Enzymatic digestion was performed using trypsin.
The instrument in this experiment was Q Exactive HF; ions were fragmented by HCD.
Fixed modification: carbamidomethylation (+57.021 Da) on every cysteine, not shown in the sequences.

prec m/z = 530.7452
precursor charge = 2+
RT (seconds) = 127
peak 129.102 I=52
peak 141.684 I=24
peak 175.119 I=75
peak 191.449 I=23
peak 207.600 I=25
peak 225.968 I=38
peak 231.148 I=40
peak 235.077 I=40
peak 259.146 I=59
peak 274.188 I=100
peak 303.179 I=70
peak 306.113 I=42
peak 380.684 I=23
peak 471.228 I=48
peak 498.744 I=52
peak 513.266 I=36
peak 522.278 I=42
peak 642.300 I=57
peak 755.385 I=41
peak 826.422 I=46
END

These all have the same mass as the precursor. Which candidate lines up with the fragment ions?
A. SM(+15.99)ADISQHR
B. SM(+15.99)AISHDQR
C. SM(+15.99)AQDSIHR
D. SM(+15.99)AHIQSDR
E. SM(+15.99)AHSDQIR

The answer is B. The matched b and y ions number 5 for A, 7 for B, 5 for C, 5 for D and 5 for E.

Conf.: secure
Interpreted peaks: 175.119 y1 | 303.179 y2 | 642.300 y5 | 755.385 y6 | 826.422 y7 | 235.077 b2 | 306.113 b3